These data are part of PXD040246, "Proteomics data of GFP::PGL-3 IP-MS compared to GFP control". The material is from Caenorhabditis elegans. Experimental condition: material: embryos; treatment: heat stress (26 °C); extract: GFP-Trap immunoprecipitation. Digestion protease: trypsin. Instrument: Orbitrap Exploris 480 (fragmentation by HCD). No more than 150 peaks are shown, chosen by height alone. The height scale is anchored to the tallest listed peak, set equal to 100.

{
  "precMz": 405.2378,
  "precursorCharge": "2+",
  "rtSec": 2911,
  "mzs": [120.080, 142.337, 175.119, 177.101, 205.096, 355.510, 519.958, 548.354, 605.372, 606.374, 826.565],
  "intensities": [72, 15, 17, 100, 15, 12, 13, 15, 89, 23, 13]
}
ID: GFGFILR (fairly confident, 95%)
Formula: C40H60N10O8; Theoretical neutral mass: 808.4596 Da; Backbone bonds with an ion: 3 of 6; Protein's organism: Caenorhabditis elegans; Observed mass: 808.461 Da; Residues the ladder does not order: G1-F2, F4-L6
Fragment ions: [(120.080, "imm. F"), (175.119, "y1"), (177.101, "a2"), (205.096, "b2"), (548.354, "y4"), (605.372, "y5"), (606.374, "y5 13C")]